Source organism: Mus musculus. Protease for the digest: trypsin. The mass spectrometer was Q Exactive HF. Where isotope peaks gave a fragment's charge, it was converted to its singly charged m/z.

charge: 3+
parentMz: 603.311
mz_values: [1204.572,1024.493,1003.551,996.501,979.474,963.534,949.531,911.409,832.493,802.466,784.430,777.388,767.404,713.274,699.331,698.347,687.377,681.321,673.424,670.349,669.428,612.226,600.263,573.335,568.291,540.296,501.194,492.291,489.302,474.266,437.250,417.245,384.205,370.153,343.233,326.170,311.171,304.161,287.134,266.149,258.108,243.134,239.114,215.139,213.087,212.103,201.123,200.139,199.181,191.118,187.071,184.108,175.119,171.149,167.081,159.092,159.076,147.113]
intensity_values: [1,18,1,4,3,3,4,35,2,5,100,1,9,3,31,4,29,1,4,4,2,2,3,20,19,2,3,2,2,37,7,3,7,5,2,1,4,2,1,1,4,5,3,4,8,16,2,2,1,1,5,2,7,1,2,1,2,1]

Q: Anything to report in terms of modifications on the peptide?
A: No, nothing to report.

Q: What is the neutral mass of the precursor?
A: Applying (m/z − 1.00728) × 3 yields 1806.911 Da.

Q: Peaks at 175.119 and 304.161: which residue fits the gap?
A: Delta = 129.042; match: glutamate (E) (residue mass 129.043).

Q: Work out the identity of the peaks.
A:
175.119 y1 +R
304.161 y2 +E
417.245 y3 +L
474.266 y4 +G
573.335 y5 +V
687.377 y6 +N
784.430 y7 +P
437.250 b4
568.291 b5 +M
699.331 b6 +M
911.409 b8 +PD
1024.493 b9 +L
287.134 y2-NH3
670.349 y6-NH3
767.404 y7-NH3
384.205 y7-NH3++
681.321 b6-H2O
171.149 a2
540.296 a5
996.501 a9
184.108 internal PN-CO
201.123 internal VT
212.103 internal PN
213.087 internal PD
215.139 internal LE-CO
239.114 internal TH
243.134 internal LE
311.171 internal PNV
326.170 internal PDL
370.153 internal THM
501.194 internal THMM

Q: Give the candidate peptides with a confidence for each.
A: VVTHMMPDLPNVGLER 99%

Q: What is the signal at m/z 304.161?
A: The ion observed at m/z 304.161 is y2. It represents the last 2 residues (ER), charge 1+.

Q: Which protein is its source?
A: Elongator complex protein 3 (Elp3, Q9CZX0), residues 281 to 296.

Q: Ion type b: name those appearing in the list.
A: b4, b5, b6, b8 and b9.

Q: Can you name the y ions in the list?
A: y1, y2, y3, y4, y5, y6 and y7.